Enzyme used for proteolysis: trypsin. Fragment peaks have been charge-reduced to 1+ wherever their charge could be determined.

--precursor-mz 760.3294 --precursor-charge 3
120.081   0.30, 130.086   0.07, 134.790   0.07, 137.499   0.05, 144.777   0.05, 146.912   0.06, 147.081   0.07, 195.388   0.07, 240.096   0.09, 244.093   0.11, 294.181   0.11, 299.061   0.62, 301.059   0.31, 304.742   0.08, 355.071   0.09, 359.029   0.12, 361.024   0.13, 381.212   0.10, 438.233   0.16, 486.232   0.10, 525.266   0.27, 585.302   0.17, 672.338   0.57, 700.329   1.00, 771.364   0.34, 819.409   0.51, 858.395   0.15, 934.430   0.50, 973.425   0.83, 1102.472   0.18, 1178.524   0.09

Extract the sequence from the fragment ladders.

For precursor m/z 760.3294 and charge 3+: neutral mass 2277.966 Da.

y series from the C-terminal end, starting value H2O + H+ (19.018):
y2 294.181: +275.163 = possibly F + K (order not shown)
y3 381.212: +87.031 = S
y4 438.233: +57.021 = G
y5 525.266: +87.033 = S
y6 672.338: +147.072 = F
y7 819.409: +147.071 = F
y8 934.430: +115.021 = D
Gap between the last y ion and the whole peptide (MH+): 1344.54 = a gap (residues unknown)

b ions read from the N-terminal end; the starting point is a proton (1.007):
b ion 486.232: +485.225 = a gap (residues unknown)
b ion 585.302: +99.070 = V
b ion 700.329: +115.027 = D
b ion 771.364: +71.035 = A
b ion 858.395: +87.031 = S
b ion 973.425: +115.030 = D
b ion 1102.472: +129.047 = E

From b 1102.472, y 934.430 and the neutral mass: 243.08 = possibly D + Q, or E + N (order not shown)

Combined: <485.225>VDASDE<243.08>DFFSGS<275.163>. These steps give only the mass of each gap.

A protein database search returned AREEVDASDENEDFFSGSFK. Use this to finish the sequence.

Gap 485.225 -> AREE (485.223)
Gap 243.08 -> NE (243.086)
Gap 275.163 -> FK (275.163)
Its calculated mass is 2277.966 Da, and the precursor gives 2277.966.

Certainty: very high, 99%
Assigned peaks: 120.08 imm. F, 130.09 y_1-NH3, 244.09 int EN, 294.18 y_2, 381.21 y_3, 438.23 y_4, 486.23 b_4, 525.27 y_5, 585.30 b_5, 672.34 y_6, 700.33 b_6, 771.36 b_7, 819.41 y_7, 858.40 b_8, 934.43 y_8, 973.43 b_9, 1102.47 b_10